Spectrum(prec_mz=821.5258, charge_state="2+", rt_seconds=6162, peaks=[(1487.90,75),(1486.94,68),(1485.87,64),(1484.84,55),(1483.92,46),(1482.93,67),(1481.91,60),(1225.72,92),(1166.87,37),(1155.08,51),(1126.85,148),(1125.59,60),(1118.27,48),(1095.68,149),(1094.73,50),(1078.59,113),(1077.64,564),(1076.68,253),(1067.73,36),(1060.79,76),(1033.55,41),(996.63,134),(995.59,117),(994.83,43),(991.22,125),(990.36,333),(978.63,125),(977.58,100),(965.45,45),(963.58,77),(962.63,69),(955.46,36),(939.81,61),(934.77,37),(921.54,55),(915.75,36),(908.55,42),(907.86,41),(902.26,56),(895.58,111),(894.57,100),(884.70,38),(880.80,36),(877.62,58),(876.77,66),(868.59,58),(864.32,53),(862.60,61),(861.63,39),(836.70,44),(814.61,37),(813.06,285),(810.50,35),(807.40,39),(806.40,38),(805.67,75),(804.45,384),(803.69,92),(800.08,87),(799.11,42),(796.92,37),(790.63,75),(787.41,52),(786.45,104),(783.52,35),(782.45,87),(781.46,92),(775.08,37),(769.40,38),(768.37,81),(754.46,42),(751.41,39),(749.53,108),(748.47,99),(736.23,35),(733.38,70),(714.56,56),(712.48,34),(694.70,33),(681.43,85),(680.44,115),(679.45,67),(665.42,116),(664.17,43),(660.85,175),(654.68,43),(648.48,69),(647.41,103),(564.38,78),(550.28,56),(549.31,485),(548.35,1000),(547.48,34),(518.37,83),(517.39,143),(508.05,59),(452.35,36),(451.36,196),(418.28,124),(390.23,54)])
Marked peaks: a1 = 390.23 | b1 = 418.28 | y1 = 451.36 | y1 iso1 = 452.35 | b2 = 517.39 | y2 = 548.35 | y2 iso1 = 549.31 | y3 = 647.41 | b3 = 680.44 | y4 = 748.47 | b4 = 781.46 | y5 = 861.63 | b5 = 894.57 | y6 = 962.63 | b6-H2O = 977.58 | b6 = 995.59 | b7-H2O = 1076.68 | b7 = 1094.73 | y7 = 1125.59
Match: [TMTpro]-LVYTLTVPK[TMTpro]
Match confidence: 99%
Mods: a TMTpro tag on the N-terminus and a TMTpro tag on K9
Calculated mass: 1641.0362 Da
Mass error: +0.5 ppm
Explained intensity: 33%
Protein: Platelet-derived growth factor receptor alpha (Pdgfra, P20786)
Organism: Rattus norvegicus
Order not fixed by the main ion series: none

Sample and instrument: Sample from Rattus norvegicus. The sample: strain: Sprague Dawley; material: supraoptic nucleus (neuronal cell bodies); group: treatments mixed within TMT plex: control and 48 h water deprivation; fraction: 12. Peptides were produced with trypsin as the protease. Spectra were recorded on Orbitrap Fusion Lumos using CID fragmentation. MS2 resolution: low (0.5 m/z tolerance).